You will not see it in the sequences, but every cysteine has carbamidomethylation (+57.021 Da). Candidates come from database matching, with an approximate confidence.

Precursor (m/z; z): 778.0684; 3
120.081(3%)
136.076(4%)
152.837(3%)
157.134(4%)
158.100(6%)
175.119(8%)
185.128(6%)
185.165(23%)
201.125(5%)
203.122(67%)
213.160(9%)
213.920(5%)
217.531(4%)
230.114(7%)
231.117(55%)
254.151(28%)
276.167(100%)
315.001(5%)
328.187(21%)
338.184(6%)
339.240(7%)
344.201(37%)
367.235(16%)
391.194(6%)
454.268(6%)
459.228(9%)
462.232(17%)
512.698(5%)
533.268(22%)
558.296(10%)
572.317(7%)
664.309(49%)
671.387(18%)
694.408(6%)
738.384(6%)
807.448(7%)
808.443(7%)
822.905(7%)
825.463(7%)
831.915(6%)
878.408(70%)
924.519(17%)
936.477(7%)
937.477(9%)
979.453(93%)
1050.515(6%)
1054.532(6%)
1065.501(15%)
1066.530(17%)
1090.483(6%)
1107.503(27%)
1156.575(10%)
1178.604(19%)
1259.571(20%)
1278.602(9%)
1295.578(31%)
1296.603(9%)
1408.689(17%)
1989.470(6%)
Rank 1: MVLVDLPGVISTQTVDMAADTR (99%)
Mods: none; Calculated monoisotopic mass: 2331.1814 Da; Intensity explained: 72%; Bond coverage: 15 of 21; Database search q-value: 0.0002; Precursor neutral mass: 2331.183 Da; Residues whose order the peaks leave open: M1-V2, V4-D5, P7-G8, I10-T12, V15-D16
Peak annotations: 276.167 = y2; 979.453 = y9; 878.408 = y8; 203.122 = a2; 231.117 = b2; 664.309 = y6; 344.201 = b3; 254.151 = int(PGV); 1107.503 = y10; 185.165 = int(VL-CO); 533.268 = y5; 328.187 = int(LVD); 671.387 = b6; 462.232 = y4; 924.519 = b9; 367.235 = int(LPGV); 558.296 = b5; 213.160 = int(VL); 175.119 = y1; 822.905 = y16-NH3++; 807.448 = b8-H2O; 825.463 = b8; 230.114 = int(TQ); 1090.483 = y10-NH3; 391.194 = y3; 454.268 = int(PGVIS); 201.125 = int(IS)

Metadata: The study's record names Spodoptera frugiperda and Trichoplusia ni. The sample: strain: High Five; material: cells; extract: tryptic peptides, high pH reversed-phase prefractionated; method: MaxQuant Andromeda peak list, HCD FTMS. The digest was prepared with trypsin. Fragment m/z values are singly charged equivalents where a charge could be assigned, and as recorded otherwise.